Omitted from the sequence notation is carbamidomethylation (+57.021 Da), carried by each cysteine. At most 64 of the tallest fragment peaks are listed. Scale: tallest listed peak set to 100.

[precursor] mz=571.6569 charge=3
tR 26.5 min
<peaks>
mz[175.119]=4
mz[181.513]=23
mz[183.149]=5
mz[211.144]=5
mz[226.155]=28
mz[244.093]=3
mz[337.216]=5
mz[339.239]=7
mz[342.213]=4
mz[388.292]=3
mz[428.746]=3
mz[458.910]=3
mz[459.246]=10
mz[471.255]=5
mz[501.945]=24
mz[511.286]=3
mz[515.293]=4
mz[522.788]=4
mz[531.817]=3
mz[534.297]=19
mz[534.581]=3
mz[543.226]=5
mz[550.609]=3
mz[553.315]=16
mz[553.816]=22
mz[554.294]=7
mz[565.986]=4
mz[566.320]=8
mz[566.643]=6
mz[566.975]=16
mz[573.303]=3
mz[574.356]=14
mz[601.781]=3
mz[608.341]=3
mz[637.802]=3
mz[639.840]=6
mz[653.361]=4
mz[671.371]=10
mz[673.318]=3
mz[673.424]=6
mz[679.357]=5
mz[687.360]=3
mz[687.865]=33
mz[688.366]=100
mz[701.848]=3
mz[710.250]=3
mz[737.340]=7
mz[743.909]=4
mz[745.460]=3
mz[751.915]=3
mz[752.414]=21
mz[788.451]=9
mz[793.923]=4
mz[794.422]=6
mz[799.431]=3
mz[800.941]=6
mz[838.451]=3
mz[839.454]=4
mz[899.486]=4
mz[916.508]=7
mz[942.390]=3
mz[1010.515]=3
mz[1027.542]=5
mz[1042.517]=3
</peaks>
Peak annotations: 175.119 (y1), 515.293 (y5), 553.315 (y10++), 687.865 (y13++), 458.910 (y13+++), 751.915 (y14++), 211.144 (b2), 339.239 (b3), 608.341 (b6), 838.451 (y8-NH3), 679.357 (y13-NH3++), 183.149 (a2), 565.986 (precursor-NH3+++), 553.816 (y10++ 13C)
Top candidate: LPKPGDHLPSRPGSVR [strong, 90%]
Modifications: none | Intensity explained: 21% | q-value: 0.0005 | From protein: Uncharacterized protein (CHLRE_03g201200v5, A0A2K3DZF1) | Location: 560-575 | Organism: Chlamydomonas reinhardtii | Neutral mass: 1711.949 Da | Order taken from the database: L1-P2, P4-D6, H7-R11, P12-V15
Probably co-isolated: KNVETVQQDVGELKK/3 at m/z 572.32, with 342.213 (b3), 388.292 (y3), 471.255 (b4), 574.356 (y5), 671.371 (b6), 673.424 (y6), 788.451 (y7), 799.431 (b7), 916.508 (y8), 1042.517 (b9)

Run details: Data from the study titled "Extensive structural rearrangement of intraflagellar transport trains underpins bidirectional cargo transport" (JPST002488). The sample comes from Chlamydomonas reinhardtii. Conditions of this sample: strain: CC-4422 (dhc1b-3, mt+); genotype: dhc1b-3 temperature-sensitive dynein-2 heavy chain mutant; material: cilia; treatment: 34 °C for 10 hours, in situ DSSO cross-linking; medium: Tris-acetate-phosphate (TAP); extract: DSSO cross-linked peptides, size exclusion chromatography fraction; fraction: SEC B12. Proteolytic enzyme: trypsin. Run on Orbitrap Eclipse.